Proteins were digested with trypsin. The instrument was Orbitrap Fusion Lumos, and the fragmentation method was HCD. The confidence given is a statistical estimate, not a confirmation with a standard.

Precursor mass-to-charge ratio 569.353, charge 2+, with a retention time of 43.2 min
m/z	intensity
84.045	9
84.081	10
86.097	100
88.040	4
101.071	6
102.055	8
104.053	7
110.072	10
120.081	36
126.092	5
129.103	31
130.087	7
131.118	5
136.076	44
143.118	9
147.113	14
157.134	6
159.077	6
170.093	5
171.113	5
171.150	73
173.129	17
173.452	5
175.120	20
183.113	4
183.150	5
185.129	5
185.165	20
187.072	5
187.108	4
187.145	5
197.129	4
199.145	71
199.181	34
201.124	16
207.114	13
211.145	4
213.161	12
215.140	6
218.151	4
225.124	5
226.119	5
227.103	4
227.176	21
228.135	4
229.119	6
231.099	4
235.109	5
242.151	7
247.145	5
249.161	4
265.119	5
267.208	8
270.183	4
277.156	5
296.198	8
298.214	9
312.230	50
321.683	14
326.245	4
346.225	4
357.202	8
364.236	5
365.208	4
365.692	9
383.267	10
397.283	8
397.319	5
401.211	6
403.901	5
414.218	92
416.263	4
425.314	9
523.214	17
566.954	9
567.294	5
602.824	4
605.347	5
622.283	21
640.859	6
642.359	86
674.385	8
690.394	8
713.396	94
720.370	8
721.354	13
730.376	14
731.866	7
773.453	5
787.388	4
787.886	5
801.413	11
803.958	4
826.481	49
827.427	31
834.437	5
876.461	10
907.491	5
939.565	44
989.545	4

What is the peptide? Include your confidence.
VVLIAPEQLR
Certainty: 0.99

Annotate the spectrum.
175.120: y1, 416.263: y3, 642.359: y5, 321.683: y5^2, 713.396: y6, 357.202: y6^2, 826.481: y7, 939.565: y8, 199.145: b2, 312.230: b3, 425.314: b4, 171.150: a2, 397.319: a4, 157.134: int IA-CO, 185.129: int IA, 185.165: int VL-CO, 199.181: int LI-CO, 213.161: int VL, 227.103: int PE, 227.176: int LI, 242.151: int QL, 298.214: int LIA, 326.245: int VLI, 397.283: int VLIA, 84.045: Imm-E-H2O, 86.097: Imm-L/I, 101.071: Imm-Q, 102.055: Imm-E

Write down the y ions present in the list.
y1, y3, y5, y6, y7 and y8.

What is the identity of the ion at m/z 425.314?
The signal at m/z 425.314 corresponds to b4, namely the first 4 residues (VVLI), charge 1+.

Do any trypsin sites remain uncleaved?
No, none.

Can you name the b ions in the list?
b2, b3 and b4.